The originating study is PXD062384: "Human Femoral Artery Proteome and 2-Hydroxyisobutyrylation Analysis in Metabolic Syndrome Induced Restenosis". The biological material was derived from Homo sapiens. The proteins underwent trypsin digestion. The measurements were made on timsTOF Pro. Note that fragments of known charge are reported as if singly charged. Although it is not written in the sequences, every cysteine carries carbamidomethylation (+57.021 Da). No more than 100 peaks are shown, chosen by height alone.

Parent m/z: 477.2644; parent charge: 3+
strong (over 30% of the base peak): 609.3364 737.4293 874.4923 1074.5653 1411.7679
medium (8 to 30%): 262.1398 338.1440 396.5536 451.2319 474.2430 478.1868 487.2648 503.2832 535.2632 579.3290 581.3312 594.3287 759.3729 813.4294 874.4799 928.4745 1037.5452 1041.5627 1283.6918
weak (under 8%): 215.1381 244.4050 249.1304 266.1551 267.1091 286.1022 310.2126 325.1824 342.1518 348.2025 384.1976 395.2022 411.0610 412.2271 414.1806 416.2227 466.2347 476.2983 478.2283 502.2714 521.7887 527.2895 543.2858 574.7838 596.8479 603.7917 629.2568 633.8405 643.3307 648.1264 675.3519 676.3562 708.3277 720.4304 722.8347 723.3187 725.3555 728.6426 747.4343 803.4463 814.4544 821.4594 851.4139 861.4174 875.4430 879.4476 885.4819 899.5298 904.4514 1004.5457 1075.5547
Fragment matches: 262.14 -> y2; 609.34 -> y5; 737.43 -> y6; 874.49 -> y7; 502.27 -> y8++; 1074.57 -> y9; 594.33 -> y10++; 396.55 -> y10+++; 821.46 -> b7; 1283.69 -> b11; 675.35 -> b6-H2O; 803.45 -> b7-H2O; 1037.55 -> b9-H2O; 633.84 -> b11-NH3++; 215.14 -> a2; 267.11 -> EH internal; 338.14 -> AEH internal; 348.20 -> PHI internal; 395.20 -> EHK internal; 451.23 -> IAEH internal; 476.30 -> KPHI internal
Candidates, best first:
#1 ELIAEHKPHIDK: firm, 99%
Precursor mass error: -0.8 ppm
Intensity explained: 49%
Backbone bonds with an ion: 8 of 11
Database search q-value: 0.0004
Species: Homo sapiens
Observed mass: 1428.771 Da
Residues whose order the peaks leave open: E1-L2, P8-I10